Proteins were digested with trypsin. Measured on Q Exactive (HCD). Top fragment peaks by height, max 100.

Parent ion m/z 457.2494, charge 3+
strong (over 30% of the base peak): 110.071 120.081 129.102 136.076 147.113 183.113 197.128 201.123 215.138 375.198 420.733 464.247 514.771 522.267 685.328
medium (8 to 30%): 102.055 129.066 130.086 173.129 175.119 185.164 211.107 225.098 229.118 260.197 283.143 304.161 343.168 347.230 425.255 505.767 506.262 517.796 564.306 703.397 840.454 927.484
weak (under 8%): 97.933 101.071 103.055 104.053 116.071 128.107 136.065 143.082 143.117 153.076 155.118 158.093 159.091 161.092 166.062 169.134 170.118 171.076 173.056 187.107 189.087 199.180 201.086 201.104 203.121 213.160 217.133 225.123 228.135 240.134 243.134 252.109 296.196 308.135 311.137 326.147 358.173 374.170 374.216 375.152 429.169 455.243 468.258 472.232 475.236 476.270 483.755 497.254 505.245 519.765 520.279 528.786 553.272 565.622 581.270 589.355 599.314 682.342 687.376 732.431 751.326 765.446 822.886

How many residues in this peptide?
It has 12 residues.

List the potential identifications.
* EIVTSHNLESLK | secure, 99%

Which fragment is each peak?
102.055 [a1], 110.071 [immonium H], 129.102 [y1-18], 130.086 [y1-17], 147.113 [y1], 215.138 [a2], 225.123 [b2-18], 243.134 [b2], 260.197 [y2], 308.135 [internal TSH-18], 326.147 [internal TSH], 347.230 [y3], 420.733 [y7^2], 455.243 [y8-18^2], 464.247 [y8^2], 476.270 [y4], 505.767 [y9-18^2], 506.262 [y9-17^2], 514.771 [y9^2], 564.306 [y10^2], 589.355 [y5], 703.397 [y6], 840.454 [y7], 927.484 [y8]